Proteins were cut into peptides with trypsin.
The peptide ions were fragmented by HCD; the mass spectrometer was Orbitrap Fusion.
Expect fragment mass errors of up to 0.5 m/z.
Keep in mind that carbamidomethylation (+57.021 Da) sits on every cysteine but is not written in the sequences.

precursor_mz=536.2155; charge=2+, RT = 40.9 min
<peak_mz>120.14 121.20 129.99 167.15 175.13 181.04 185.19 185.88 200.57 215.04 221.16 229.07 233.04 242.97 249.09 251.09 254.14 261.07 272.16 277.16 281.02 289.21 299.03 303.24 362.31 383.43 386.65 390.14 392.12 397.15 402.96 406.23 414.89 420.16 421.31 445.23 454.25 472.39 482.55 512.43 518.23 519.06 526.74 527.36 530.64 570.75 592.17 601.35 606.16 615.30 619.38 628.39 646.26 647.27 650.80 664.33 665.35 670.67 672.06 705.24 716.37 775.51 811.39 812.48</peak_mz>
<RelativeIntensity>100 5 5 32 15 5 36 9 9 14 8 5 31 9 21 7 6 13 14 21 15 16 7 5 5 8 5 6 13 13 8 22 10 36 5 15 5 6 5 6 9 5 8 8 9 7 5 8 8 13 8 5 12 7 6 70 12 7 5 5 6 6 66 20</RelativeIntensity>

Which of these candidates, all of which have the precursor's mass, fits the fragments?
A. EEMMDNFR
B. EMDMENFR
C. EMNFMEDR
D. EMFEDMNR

Answer: D

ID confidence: 99%
Matched peaks:
120.14  F immonium
175.13  y1+
233.04  a2+
261.07  b2+
272.16  y2-NH3+
289.21  y2+
390.14  b3-H2O+
406.23  y6++
420.16  y3+
421.31  y3+ isotope
518.23  y4-NH3+
527.36  p-H2O++
646.26  y5-H2O+
664.33  y5+
665.35  y5+ isotope
811.39  y6+
812.48  y6+ isotope